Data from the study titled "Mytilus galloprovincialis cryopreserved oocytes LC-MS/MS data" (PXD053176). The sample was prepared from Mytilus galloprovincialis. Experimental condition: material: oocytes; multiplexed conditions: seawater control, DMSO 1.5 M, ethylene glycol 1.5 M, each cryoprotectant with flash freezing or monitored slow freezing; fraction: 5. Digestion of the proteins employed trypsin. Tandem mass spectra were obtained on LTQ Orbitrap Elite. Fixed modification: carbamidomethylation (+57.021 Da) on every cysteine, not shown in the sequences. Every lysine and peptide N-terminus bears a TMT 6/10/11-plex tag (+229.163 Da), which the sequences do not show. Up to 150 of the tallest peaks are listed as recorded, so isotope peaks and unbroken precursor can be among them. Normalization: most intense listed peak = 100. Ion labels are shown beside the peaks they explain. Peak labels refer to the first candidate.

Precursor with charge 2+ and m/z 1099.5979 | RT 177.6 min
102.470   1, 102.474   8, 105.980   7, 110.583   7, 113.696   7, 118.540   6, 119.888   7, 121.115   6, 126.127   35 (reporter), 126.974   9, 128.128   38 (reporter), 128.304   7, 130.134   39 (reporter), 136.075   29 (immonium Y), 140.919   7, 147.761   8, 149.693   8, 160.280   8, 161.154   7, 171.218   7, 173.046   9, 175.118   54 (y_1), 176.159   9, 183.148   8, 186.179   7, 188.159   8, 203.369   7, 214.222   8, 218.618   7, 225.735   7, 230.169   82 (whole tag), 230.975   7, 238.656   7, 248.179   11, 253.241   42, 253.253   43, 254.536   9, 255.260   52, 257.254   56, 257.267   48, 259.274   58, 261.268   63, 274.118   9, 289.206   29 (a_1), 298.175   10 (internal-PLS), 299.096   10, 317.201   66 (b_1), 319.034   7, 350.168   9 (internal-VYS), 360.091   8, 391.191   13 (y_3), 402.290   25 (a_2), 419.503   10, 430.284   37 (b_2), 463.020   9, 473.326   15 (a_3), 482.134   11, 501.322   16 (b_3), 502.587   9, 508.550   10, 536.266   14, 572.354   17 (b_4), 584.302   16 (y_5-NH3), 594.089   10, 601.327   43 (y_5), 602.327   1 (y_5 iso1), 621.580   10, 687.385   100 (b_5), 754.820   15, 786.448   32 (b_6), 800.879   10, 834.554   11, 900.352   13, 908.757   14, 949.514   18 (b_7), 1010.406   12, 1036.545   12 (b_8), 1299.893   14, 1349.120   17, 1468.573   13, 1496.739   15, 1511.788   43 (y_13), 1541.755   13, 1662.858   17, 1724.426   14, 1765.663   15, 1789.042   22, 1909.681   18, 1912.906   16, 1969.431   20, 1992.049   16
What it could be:
- SLAADVYSVSVYIPLSER, confident
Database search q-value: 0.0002
Source protein: Vitelline envelope sperm lysin receptor C-terminal domain-containing protein (MGAL_10B057435, A0A8B6HQ57)
Residues the ladder does not order: V9-I13, P14-L15, S16-E17